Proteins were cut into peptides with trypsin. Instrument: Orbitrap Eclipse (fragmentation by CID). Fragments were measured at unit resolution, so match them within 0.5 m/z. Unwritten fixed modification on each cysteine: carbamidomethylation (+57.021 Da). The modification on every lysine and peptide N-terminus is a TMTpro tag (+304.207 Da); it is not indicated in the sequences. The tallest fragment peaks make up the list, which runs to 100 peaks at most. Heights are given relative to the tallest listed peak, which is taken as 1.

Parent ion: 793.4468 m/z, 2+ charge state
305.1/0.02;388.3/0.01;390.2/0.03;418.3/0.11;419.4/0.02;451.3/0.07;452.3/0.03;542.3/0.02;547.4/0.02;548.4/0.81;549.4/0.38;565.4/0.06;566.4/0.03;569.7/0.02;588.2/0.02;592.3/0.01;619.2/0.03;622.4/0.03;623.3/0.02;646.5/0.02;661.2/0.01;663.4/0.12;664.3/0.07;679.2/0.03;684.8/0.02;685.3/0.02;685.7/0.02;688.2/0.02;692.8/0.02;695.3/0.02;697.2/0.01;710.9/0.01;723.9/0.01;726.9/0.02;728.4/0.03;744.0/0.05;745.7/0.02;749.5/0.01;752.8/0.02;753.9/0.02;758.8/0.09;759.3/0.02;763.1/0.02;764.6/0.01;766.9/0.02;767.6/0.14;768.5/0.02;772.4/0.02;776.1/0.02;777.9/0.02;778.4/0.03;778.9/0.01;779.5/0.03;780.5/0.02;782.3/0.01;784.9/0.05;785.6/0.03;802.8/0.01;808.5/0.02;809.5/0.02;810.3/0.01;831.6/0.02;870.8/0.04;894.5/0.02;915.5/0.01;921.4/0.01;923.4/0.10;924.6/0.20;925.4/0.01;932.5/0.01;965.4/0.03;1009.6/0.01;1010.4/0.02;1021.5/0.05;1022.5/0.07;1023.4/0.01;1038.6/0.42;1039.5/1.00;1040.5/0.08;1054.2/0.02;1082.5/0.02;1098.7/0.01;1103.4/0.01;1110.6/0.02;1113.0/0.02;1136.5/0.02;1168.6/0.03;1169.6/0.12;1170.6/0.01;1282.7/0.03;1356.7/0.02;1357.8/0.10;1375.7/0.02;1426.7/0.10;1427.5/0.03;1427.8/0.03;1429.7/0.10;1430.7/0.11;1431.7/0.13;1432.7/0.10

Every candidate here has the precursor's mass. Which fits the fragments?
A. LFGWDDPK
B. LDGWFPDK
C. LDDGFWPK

A, LFGWDDPK. The b and y ion matches total 12 for A, 8 for B and 5 for C.

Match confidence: very strong, 99%
Assignments: y2 at 548.4 | b6 at 1038.6 | y2 13C at 549.4 | y3 at 663.4 | b1 at 418.3 | b5 at 923.4 | y1 at 451.3 | b2 at 565.4 | y6 at 1021.5 | b3 at 622.4 | y4 at 778.4 | y7 at 1168.6 | y3-NH3 at 646.5 | b4 at 808.5 | b3 13C at 623.3 | b1 13C at 419.4